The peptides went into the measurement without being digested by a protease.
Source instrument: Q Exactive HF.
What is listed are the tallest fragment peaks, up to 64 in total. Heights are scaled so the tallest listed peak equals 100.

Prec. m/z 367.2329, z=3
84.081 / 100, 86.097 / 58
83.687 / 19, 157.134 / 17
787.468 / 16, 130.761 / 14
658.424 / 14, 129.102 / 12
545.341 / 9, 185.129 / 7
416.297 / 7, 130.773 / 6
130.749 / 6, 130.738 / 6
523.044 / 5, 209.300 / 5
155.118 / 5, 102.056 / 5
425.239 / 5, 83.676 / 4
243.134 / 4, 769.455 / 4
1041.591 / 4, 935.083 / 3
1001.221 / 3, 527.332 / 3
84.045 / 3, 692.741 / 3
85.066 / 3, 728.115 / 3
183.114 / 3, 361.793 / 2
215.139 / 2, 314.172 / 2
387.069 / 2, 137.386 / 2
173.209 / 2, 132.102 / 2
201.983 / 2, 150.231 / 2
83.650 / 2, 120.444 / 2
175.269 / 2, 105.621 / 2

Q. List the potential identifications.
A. KALELERKL
Assignment confidence: firm, 99%
Runners-up: n/a

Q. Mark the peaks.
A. 84.081 [immonium K-NH3], 86.097 [immonium L/I], 787.468 [y6], 658.424 [y5], 545.341 [y4], 416.297 [y3], 102.056 [immonium E], 425.239 [b4-NH3], 769.455 [y6-H2O], 527.332 [y4-H2O], 84.045 [immonium E-H2O], 183.114 [b2-NH3], 314.172 [int(ALE)], 132.102 [y1]

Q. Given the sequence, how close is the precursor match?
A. The error is +0.7 ppm, given a calculated m/z of 367.2326.

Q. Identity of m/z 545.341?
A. Identity of m/z 545.341: y4 - the last 4 residues (ERKL), charge 1+.

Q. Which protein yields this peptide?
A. Apolipoprotein L6 (APOL6, Q9BWW8), residues 274 to 282.

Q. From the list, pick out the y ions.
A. y1, y3, y4, y5 and y6.